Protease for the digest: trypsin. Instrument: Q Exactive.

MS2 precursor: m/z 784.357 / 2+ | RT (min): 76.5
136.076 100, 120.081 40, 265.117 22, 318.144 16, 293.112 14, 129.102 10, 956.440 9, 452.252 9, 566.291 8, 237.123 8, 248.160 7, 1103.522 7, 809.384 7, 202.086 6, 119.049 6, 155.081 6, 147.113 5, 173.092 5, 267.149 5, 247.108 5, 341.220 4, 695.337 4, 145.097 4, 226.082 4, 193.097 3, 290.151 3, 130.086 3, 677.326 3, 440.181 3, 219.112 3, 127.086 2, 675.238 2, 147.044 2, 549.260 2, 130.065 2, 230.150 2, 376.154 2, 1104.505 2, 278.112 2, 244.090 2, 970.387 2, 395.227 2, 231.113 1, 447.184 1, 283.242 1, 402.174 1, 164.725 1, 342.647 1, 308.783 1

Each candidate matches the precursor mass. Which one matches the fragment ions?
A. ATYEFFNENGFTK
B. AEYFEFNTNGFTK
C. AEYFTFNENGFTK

ATYEFFNENGFTK, option A.

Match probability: 99%
Marked peaks:
imm F: 120.081
y1-18: 129.102
y1-17: 130.086
imm Y: 136.076
a2: 145.097
y1: 147.113
b2-18: 155.081
b2: 173.092
y2-18: 230.150
internal TY-28: 237.123
internal TY-18: 247.108
y2: 248.160
internal TY: 265.117
internal YE: 293.112
b3-18: 318.144
y3: 395.227
internal YEF: 440.181
b4-18: 447.184
y4: 452.252
y5-17: 549.260
y5: 566.291
y6-18: 677.326
y6: 695.337
y7: 809.384
y8: 956.440
y9: 1103.522